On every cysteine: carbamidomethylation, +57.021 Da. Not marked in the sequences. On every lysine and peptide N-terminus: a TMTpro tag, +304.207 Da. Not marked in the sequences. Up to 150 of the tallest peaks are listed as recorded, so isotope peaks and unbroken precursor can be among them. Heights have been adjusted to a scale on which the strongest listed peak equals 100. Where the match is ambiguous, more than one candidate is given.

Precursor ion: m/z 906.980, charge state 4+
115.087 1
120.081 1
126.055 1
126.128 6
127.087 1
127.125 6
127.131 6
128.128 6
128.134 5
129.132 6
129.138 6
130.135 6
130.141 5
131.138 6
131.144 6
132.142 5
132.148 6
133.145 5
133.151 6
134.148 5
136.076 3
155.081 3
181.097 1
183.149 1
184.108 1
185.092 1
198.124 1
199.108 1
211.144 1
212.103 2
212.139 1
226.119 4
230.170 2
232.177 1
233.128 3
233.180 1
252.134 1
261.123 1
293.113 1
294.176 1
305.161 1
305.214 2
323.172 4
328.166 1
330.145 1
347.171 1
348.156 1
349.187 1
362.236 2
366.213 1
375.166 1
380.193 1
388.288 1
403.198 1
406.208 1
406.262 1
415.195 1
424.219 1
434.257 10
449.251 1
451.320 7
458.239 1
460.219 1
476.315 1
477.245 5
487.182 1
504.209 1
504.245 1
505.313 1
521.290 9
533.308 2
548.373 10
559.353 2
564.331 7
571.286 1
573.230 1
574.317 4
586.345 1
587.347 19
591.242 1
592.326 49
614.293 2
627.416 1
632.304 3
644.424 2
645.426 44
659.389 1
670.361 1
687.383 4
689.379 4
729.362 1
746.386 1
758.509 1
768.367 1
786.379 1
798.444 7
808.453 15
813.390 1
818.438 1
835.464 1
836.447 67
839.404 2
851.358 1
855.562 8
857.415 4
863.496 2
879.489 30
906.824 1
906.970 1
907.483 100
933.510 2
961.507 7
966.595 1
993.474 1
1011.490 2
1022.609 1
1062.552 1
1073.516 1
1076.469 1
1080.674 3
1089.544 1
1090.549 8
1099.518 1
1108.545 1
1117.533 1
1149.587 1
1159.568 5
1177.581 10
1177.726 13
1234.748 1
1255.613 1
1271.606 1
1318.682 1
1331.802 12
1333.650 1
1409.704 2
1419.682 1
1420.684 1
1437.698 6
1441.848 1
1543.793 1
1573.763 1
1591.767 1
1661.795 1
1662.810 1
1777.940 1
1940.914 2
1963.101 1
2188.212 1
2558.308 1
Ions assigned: 120.081 = immonium F, 126.128 = tag reporter, 127.125 = tag reporter, 127.131 = tag reporter, 128.128 = tag reporter, 128.134 = tag reporter, 129.132 = tag reporter, 129.138 = tag reporter, 130.135 = tag reporter, 130.141 = tag reporter, 131.138 = tag reporter, 131.144 = tag reporter, 132.142 = tag reporter, 132.148 = tag reporter, 133.145 = tag reporter, 133.151 = tag reporter, 134.148 = tag reporter, 136.076 = immonium Y, 226.119 = PGA internal, 252.134 = PGP internal, 305.214 = intact tag, 323.172 = PQP internal, 330.145 = SPY-H2O internal, 348.156 = SPY internal, 349.187 = PGPP internal, 362.236 = b1+, 375.166 = PNY internal, 380.193 = QPGP internal, 403.198 = PTFG internal, 415.195 = PYPG internal, 424.219 = PGAPT internal, 451.320 = y1+, 477.245 = PGPPQ internal, 504.209 = PNYE internal, 504.245 = PTFGT internal, 533.308 = PPQPL internal, 548.373 = y2+, 559.353 = a3+, 571.286 = PGAPTF internal, 587.347 = b3+, 591.242 = PNYES internal, 627.416 = y3-H2O+, 632.304 = PTFGTQ internal, 645.426 = y3+, 758.509 = y4+, 798.444 = b5+, 855.562 = y5+, 933.510 = a6+, 961.507 = b6+, 966.595 = y6-NH3+, 1062.552 = a7+, 1073.516 = b7-NH3+, 1080.674 = y7+, 1090.549 = b7+, 1149.587 = a8+, 1159.568 = b8-H2O+, 1177.581 = b8+, 1177.726 = y8+, 1234.748 = y9+, 1331.802 = y10+, 1409.704 = a10+, 1419.682 = b10-H2O+, 1420.684 = b10-NH3+, 1437.698 = b10+, 1573.763 = b12-H2O+, 1591.767 = b12+, 1662.810 = b13+, 1963.101 = y16+, 2188.212 = y19+
Assignment: GPQPNYESPYPGAPTFGTQPGPPQPLPPK - near certain, 99%
Share of listed intensity explained: 45%; Backbone bonds with an ion: 18 of 28; Protein: SEC24 homolog C, COPII coat complex component (Sec24c, A0A0G2K626); Neutral mass: 3623.891 Da

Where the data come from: Sample species: Rattus norvegicus. Conditions of this sample: material: hippocampus; time: young adult (8 weeks old at start); tmt mix: ethanol gavage and water gavage rats; fraction: 4. Enzymatic digestion was performed using trypsin. Acquisition instrument: Q Exactive HF.